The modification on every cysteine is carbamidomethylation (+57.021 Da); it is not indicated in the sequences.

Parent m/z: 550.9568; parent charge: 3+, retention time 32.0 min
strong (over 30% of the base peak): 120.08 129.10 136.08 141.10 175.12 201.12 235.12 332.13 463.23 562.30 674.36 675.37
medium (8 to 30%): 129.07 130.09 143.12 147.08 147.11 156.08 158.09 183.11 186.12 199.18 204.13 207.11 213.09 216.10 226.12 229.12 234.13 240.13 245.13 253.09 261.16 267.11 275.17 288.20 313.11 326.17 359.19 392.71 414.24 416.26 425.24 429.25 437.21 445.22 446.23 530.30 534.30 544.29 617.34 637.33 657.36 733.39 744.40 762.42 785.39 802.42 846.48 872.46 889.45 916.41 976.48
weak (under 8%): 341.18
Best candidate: HPDLVISSQGSNQLR [99%]
Mods: none | Chemical formula: C69H115N23O24 | Calculated monoisotopic mass: 1649.8485 Da | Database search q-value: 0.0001 | Precursor neutral mass: 1649.849 Da
Fragment matches: 158.09 [y1-NH3], 175.12 [y1], 183.11 [int. IS-H2O], 201.12 [int. IS], 213.09 [int. PD], 216.10 [int. SQ], 229.12 [int. DL], 235.12 [b2], 288.20 [y2], 326.17 [int. PDL], 332.13 [b3-H2O], 392.71 [y7-H2O++], 416.26 [y3], 425.24 [int. PDLV], 463.23 [b4], 530.30 [y4], 534.30 [a5], 544.29 [b5-H2O], 562.30 [b5], 617.34 [y5], 674.36 [y6], 744.40 [b7-H2O], 762.42 [b7], 785.39 [y7-NH3], 802.42 [y7], 889.45 [y8], 976.48 [y9]

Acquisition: The biological source of the sample is Escherichia coli. The digestion used trypsin. Note that the data were acquired on Q Exactive with HCD fragmentation.